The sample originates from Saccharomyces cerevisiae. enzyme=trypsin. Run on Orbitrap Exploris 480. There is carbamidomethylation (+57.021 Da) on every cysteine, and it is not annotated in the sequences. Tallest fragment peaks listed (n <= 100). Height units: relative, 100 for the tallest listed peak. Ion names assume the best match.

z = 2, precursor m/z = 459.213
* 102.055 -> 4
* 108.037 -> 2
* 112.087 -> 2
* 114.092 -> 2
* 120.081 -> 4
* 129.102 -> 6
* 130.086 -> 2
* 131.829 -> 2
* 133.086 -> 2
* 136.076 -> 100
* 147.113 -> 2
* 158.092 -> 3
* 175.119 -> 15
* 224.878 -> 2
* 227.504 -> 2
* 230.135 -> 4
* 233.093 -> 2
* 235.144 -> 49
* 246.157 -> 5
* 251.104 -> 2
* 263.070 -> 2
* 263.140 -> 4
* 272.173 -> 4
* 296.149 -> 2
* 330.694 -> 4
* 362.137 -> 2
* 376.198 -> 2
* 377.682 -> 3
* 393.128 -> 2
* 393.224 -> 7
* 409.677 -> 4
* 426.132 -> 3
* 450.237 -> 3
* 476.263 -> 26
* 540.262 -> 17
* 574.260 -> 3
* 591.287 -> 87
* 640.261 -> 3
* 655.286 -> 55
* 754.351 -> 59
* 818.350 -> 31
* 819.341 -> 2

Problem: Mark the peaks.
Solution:
Y immonium	136.076
y5-64	591.287
y6-64	754.351
y5	655.286
a2	235.144
y6	818.350
y4-64	476.263
y4	540.262
y1	175.119
y3	393.224
y2	246.157
F immonium	120.081
b2	263.140
y6^2	409.677
y1-17	158.092
int. YDM(+15.99)	426.132
y6-64^2	377.682
y3-17	376.198
R-17 immonium	112.087
int. DM(+15.99)	263.070

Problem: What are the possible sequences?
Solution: VYDM(+15.99)FAR
ID confidence: near certain
Lower-ranked matches: -

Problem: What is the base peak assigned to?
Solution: You are looking at Y immonium at m/z 136.076, which corresponds to the immonium ion of tyrosine.